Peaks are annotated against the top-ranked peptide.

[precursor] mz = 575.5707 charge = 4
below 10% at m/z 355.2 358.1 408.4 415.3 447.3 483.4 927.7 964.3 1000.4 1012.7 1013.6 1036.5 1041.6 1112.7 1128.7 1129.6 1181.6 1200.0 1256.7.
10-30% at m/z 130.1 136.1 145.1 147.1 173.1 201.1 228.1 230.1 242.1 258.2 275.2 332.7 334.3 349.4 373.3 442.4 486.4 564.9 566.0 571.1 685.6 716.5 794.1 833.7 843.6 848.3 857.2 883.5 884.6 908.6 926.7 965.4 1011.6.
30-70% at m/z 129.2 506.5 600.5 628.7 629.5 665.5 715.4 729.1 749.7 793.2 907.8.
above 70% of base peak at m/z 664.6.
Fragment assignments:
147.1 y1
275.2 y2
843.6 y8
1011.6 y10
506.5 y10++
1256.7 y13
664.6 y14++
749.7 y16++
857.2 y18++
907.8 y19++
964.3 y20++
173.1 b2
373.3 b4
486.4 b5
566.0 b12++
729.1 b16++
129.2 y1-H2O
258.2 y2-NH3
242.1 b3-H2O
355.2 b4-H2O
1112.7 b12-H2O
600.5 b13-H2O++
145.1 a2
628.7 y13++ or y6
715.4 y7 or b7
793.2 y17++ or b17++
1012.7 y10 isotope
Assignment: ATSLLTQSGLASSAPAKSPGAQKK
Assignment confidence: confident
Chemical formula: C98H171N29O34 | Calculated mass: 2298.2543 Da | Precursor error: -0.3 ppm | Explained intensity: 55% | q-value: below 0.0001 | Protein: Ribosomal L1 domain-containing protein 1 (Rsl1d1, Q8BVY0) | Protein positions: 309-332 | Neutral mass: 2298.254 Da | Residues whose order the peaks leave open: A1-T2, S3-L4, Q7-S8, G9-L10, S13-A14, P15-A16, K17-Q22

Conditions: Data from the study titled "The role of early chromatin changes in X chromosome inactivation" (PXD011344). Species of origin: Mus musculus. Recorded for this sample: strain: TX1072 female embryonic stem cell line or derived clone; material: embryonic stem cell nuclear extract; extract: anti-FLAG immunoprecipitation, on-bead digest. The proteins underwent trypsin digestion. The fragmentation method was HCD, and the measurements were made on Orbitrap Fusion. Fragment masses are of low resolution, good to about 0.5 m/z.